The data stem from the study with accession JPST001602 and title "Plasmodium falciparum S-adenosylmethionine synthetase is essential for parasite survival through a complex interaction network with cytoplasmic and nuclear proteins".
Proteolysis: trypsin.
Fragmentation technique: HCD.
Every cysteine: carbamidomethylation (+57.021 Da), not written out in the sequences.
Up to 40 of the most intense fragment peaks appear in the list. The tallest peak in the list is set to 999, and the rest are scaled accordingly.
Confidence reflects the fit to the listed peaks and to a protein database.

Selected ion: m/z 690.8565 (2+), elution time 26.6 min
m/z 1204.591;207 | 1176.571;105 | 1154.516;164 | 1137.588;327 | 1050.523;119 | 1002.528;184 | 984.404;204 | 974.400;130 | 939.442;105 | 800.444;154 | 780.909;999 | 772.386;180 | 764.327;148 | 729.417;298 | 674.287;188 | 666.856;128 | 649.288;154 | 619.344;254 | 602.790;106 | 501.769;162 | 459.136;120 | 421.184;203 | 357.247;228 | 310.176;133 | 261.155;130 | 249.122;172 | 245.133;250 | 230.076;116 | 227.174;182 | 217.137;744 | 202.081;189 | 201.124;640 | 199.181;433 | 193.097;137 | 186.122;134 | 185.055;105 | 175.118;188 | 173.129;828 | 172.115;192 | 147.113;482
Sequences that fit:
1) LLSQDFESSINK	90%
Modified residues: none; Backbone bonds with an ion: 4 of 11; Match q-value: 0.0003; Precursor neutral mass: 1379.698 Da; Order not shown by the fragments: S3-Q4, D5-I10
Annotated peaks:
y1 147.113
a2 199.181
b2 227.174
y2 261.155
y8 939.442
Another precursor seems to contribute: DDEEKLDEIGYDDIGGCK, 3+, precursor 690.97. Ions: y4 421.184, y7 764.327, b8 974.400, y9 984.404